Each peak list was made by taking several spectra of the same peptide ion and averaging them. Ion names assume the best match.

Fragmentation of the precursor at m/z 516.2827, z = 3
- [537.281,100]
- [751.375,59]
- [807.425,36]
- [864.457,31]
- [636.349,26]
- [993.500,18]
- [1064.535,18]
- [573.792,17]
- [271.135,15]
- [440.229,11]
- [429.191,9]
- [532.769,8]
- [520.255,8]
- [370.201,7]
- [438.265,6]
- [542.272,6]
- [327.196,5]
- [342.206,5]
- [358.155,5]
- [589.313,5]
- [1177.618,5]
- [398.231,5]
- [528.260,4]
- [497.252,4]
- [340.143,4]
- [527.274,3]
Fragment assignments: 440.229 (y4), 537.281 (y5), 636.349 (y6), 751.375 (y7), 864.457 (y8), 993.500 (y9), 497.252 (y9²⁺), 1064.535 (y10), 532.769 (y10²⁺), 1177.618 (y11), 589.313 (y11²⁺), 271.135 (b3), 370.201 (b4), 520.255 (y5-NH3), 342.206 (a4), 327.196 (internal NVL), 340.143 (internal EID-H2O), 358.155 (internal EID), 398.231 (internal NVLA), 429.191 (internal AEID)
Peptide matches:
* GVNVLAEIDVPGHAR | 99%
Monoisotopic mass: 1545.8263 Da; Cleavages seen: 9 of 14; Stretches of unproven order: G1-N3, G12-R15

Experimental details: Sample species: Zea mays. Fragmentation mode: CID.